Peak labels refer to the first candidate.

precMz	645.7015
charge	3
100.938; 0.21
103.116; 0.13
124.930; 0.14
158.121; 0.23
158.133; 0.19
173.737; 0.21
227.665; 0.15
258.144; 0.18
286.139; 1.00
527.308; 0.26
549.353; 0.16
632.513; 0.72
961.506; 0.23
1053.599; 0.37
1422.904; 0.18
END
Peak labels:
258.144: a3
286.139: b3
527.308: y10++
1053.599: y10
Leading candidate: DGLITPTIAPNGAQVLQVK (toss-up)
Precursor neutral mass: 1934.083 Da

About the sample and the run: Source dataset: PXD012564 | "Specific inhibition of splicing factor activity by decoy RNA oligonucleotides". Sample species: Homo sapiens. Experimental condition: strain: HEK293; material: nuclear extract; extract: biotinylated RNA oligonucleotide pull-down. The enzyme used for digestion was trypsin. Spectra were acquired on Q Exactive. Processing: isotope clusters collapsed and converted to charge 1; other peaks left as measured.